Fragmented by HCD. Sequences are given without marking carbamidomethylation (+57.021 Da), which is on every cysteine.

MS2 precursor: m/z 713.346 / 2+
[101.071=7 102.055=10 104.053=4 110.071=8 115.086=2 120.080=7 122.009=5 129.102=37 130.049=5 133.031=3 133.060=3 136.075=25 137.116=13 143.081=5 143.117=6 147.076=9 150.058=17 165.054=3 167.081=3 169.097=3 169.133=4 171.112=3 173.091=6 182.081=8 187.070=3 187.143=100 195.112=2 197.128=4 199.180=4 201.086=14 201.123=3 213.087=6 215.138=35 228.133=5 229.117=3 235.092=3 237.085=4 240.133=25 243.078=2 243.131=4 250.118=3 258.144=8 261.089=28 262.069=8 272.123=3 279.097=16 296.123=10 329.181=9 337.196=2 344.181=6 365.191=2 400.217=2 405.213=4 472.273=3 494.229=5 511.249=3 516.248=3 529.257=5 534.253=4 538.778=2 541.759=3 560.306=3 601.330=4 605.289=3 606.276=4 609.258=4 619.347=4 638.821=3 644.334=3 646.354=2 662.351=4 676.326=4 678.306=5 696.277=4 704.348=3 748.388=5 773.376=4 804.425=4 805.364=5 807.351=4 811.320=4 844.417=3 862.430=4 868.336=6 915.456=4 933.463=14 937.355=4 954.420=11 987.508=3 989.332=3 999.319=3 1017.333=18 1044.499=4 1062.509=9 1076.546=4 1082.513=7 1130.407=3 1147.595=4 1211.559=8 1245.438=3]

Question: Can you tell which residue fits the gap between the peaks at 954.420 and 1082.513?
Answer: The distance between the peaks is 128.093, which fits the residue mass of lysine (K), 128.095.

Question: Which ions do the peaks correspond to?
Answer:
150.058: y1 +M
279.097: y2 +E
678.306: y6
807.351: y7 +E
954.420: y8 +F
1082.513: y9 +K
541.759: y9^2
1211.559: y10 +E
606.276: y10^2
215.138: b2 +TI
344.181: b3 +E
472.273: b4 +K
619.347: b5 +F
748.388: b6 +E
1076.546: b9 +KEA
538.778: b9^2
1147.595: b10 +A
638.821: b11^2 +E
261.089: y2-H2O
197.128: b2-H2O
601.330: b5-H2O
987.508: b8-H2O
187.143: a2
704.348: p-H2O^2
115.086: internal AA-CO
143.081: internal AA
173.091: internal EA-CO
201.086: internal EA
240.133: internal EK-H2O
243.131: internal IE
258.144: internal EK
272.123: internal EAA
329.181: internal KEA
400.217: internal KEAA
405.213: internal EKF
534.253: internal EKFE
102.055: imm(E)
104.053: imm(M)
120.080: imm(F)

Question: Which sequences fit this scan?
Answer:
1. TIEKFEKEAAEM	99%

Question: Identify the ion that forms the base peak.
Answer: m/z 187.143 represents a2, namely the first 2 residues (TI), charge 1+, minus CO.

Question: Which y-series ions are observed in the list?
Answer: y1, y2, y6, y7, y8, y9 and y10.

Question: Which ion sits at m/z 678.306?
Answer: What appears at m/z 678.306 is y6, namely the last 6 residues (KEAAEM), charge 1+.